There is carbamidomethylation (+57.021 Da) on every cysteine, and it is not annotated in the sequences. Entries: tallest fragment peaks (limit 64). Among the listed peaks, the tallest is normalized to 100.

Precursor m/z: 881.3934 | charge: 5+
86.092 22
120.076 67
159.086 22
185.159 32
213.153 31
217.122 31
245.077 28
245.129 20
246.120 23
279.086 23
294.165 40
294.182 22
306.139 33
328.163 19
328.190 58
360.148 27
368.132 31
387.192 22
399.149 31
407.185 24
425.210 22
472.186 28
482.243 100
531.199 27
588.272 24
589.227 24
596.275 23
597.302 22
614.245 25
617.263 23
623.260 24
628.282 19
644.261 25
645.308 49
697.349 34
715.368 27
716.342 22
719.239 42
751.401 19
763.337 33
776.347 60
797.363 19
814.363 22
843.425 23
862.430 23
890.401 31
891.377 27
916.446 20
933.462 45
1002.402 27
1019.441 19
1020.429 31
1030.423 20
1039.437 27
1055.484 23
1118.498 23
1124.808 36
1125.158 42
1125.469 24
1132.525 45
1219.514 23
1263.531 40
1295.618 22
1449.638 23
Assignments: 294.18: y2; 328.19: b3; 482.24: y4; 628.28: y5-NH3; 645.31: y5; 697.35: b7-H2O; 715.37: b7; 776.35: y6; 862.43: b8; 890.40: y7; 916.45: b9-NH3; 933.46: b9; 1002.40: y8-NH3; 1019.44: y8; 1132.53: y9
Putative IDs:
1) VLDVSNSFAVPFDEDDKDDSVWFLDHDYLENMYGMFK [90%]
Mods: none; Molecular formula: C200H280N44O65S2; Precursor error: -2.1 ppm; Bond coverage: 11 of 36; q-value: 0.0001; Order not fixed by the main ion series: V1-D3, V4-S7, V10-Y28, G34-M35, F36-K37

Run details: The biological material was derived from Homo sapiens. The sample: strain: 201B7 induced pluripotent stem cell line (passage 32); material: cell lysate tryptic digest. Peptides were produced with trypsin as the protease. These spectra were measured on TripleTOF 5600.